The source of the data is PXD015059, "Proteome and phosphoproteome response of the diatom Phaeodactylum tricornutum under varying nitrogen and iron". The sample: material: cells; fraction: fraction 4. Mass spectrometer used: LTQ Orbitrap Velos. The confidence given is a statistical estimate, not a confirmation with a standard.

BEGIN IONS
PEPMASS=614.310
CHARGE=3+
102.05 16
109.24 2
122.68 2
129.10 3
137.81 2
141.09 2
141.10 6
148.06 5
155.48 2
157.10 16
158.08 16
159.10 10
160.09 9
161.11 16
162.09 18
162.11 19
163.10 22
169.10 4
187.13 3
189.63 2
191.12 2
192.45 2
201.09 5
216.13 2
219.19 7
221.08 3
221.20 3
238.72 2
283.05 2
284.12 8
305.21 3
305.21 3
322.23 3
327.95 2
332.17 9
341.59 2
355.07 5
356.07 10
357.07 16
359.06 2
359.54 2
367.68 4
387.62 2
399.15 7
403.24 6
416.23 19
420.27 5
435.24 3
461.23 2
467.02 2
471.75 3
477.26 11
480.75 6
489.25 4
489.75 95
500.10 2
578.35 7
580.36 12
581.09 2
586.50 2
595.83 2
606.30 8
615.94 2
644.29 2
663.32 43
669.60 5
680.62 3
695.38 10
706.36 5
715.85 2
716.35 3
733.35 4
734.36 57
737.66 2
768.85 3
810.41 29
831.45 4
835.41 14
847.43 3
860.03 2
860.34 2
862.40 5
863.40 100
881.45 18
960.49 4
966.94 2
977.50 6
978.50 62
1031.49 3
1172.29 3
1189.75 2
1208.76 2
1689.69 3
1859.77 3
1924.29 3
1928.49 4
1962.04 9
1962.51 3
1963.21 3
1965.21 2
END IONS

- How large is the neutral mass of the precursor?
  (m/z − 1.00728) × 3 = 1839.908 Da.

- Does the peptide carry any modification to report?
  Yes, record an iTRAQ 8-plex tag on the N-terminus and an iTRAQ 8-plex tag on K11.

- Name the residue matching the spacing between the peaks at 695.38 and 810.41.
  gap=115.03; residue=aspartate (D); residue mass=115.03

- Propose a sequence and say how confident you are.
  [iTRAQ8plex]-GDEGAEPADDK[iTRAQ8plex]E
Assignment confidence: 0.90

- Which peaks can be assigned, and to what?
  b6+ = 863.40 | y6++ = 489.75 | y6+ = 978.50 | b5+ = 734.36 | b4+ = 663.32 | y4+ = 810.41 | y5+ = 881.45 | imm E = 102.05 | a6+ = 835.41 | y2+ = 580.36 | b2+ = 477.26 | y3+ = 695.38 | internal-PAD = 284.12 | b3+ = 606.30 | internal-PADD = 399.15 | y6-H2O++ = 480.75 | internal-PA-CO = 141.10 | internal-AE = 201.09 | a5+ = 706.36 | y1+ = 148.06 | internal-PADDK[iTRAQ8plex] = 831.45 | internal-PA = 169.10 | b11++ = 847.43 | tag ion = 305.21 | b8+ = 1031.49 | b5-H2O+ = 716.35

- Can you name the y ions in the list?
  y1, y2, y3, y4, y5 and y6.